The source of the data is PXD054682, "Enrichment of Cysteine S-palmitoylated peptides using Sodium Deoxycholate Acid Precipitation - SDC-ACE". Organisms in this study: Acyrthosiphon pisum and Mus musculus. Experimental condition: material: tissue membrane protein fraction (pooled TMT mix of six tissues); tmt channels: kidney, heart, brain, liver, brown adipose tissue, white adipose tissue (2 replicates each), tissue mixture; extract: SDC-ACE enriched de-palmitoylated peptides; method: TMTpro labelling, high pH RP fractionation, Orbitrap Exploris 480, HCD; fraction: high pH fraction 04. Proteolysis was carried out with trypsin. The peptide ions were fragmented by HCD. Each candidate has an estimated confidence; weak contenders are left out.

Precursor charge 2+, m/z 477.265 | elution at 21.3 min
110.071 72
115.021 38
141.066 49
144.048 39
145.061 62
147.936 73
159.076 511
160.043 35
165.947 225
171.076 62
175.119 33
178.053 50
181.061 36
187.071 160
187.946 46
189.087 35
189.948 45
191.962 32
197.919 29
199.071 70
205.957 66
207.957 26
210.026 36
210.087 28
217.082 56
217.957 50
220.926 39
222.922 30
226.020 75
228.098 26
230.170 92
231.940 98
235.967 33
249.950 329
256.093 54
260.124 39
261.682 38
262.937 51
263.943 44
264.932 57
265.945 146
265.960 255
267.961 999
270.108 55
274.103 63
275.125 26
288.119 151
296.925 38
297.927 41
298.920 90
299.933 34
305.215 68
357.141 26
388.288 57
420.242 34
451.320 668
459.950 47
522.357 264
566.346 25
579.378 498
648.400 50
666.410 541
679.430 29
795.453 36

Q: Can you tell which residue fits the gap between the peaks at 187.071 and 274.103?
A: Gap of 87.032 observed, consistent with residue mass 87.032 for serine (S).

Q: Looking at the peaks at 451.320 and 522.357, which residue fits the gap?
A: Spacing 71.037 -> alanine (A), residue mass 71.037.

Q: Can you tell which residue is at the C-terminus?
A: Lysine (K).

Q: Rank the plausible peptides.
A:
- ADSTGAK(+304.21), probability 95%

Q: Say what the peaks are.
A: 451.320 (y1), 159.076 (a2), 579.378 (y3), 522.357 (y2), 187.071 (b2), 305.215 (intact tag), 274.103 (b3), 256.093 (b3-H2O), 357.141 (b4-H2O)

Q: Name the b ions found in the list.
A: b2 and b3.

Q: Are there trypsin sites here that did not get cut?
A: Missed sites: 0.